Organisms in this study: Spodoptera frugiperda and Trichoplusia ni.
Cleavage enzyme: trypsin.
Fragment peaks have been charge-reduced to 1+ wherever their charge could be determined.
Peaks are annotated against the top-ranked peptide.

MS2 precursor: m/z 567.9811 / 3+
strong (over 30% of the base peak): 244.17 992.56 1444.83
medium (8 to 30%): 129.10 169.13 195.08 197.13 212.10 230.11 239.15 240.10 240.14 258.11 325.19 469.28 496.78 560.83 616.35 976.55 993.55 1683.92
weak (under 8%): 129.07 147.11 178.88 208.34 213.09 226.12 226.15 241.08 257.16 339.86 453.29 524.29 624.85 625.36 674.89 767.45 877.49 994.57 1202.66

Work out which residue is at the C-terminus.
That is lysine (K).

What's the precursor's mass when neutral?
That works out to 1700.921 Da: (m/z − 1.00728) × 3.

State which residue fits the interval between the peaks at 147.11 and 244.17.
The observed gap, 97.06, agrees with the residue mass of proline (P), 97.05.

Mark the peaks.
{"147.11": "y1", "244.17": "y2", "469.28": "y4", "767.45": "y7", "992.56": "y9", "496.78": "y9(2+)", "560.83": "y10(2+)", "624.85": "y11(2+)", "1444.83": "y13", "258.11": "b2", "129.10": "y1-H2O", "226.15": "y2-H2O", "616.35": "y11-NH3(2+)", "240.10": "b2-H2O", "241.08": "b2-NH3", "230.11": "a2", "169.13": "internal PV-CO", "197.13": "internal PV", "226.12": "internal PQ", "257.16": "internal QK", "325.19": "internal PVQ", "453.29": "internal PVQK", "524.29": "internal PQAQV"}

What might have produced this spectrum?
QEPVQKPQAQVPQPK (0.99)

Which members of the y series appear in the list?
y1, y2, y4, y7, y9, y10, y11 and y13.

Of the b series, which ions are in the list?
b2.

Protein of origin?
Nuclear pore complex protein Nup214 (LOC113491935, A0A7E5V9H4, Trichoplusia ni), residues 863 to 877.